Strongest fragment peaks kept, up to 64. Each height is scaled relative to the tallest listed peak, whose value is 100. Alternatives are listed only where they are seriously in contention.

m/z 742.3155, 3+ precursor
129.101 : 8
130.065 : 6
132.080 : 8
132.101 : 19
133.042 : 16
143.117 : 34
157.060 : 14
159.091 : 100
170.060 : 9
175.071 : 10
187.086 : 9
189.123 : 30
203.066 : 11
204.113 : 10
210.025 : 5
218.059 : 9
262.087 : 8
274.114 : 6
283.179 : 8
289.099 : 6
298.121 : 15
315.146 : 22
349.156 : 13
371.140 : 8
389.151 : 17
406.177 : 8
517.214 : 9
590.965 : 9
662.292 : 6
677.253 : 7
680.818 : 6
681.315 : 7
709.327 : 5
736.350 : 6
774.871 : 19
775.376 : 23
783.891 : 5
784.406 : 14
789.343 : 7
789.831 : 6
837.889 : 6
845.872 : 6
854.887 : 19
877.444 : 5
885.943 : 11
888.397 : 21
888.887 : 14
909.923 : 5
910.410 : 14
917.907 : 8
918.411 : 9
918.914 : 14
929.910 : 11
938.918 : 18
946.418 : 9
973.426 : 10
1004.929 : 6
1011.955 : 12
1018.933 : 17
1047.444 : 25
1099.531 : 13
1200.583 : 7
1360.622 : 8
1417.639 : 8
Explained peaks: [(132.10, "y1"), (159.09, "Imm-W"), (175.07, "a2"), (189.12, "y2"), (203.07, "b2"), (262.09, "int. TC[+57.0215]"), (283.18, "int. PGK"), (289.10, "int. QC[+57.0215]"), (349.16, "y3"), (371.14, "b3-H2O"), (389.15, "b3"), (517.21, "b4"), (662.29, "y6"), (677.25, "b5"), (774.87, "y13++"), (775.38, "y13++ isotope"), (845.87, "y14-H2O++"), (854.89, "y14++"), (888.40, "b14++"), (909.92, "y15-H2O++"), (910.41, "y15-NH3++"), (918.91, "y15++"), (929.91, "b15-H2O++"), (938.92, "b15++"), (1011.96, "y16++"), (1018.93, "b16++"), (1047.44, "b17++")]
Possible identities:
#1 SDWQC[+57.0215]PGKKRC[+57.0215]C[+57.0215]PDTC[+57.0215]GI (90%)
PTMs: carbamidomethylation on C5, carbamidomethylation on C11, carbamidomethylation on C12 and carbamidomethylation on C16
Molecular formula: C89H141N29O30S4
Precursor error: -1.6 ppm
Intensity explained: 56%
Organism: Homo sapiens
Precursor neutral mass: 2223.925 Da
Order not shown by the fragments: S1-D2, P6-C12, P13-D14

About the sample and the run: Species: Homo sapiens. Experimental condition: material: tear fluid; extract: endogenous peptides (10 kDa filtrate). Protease: none. Note that the data were acquired on Orbitrap Eclipse with HCD fragmentation.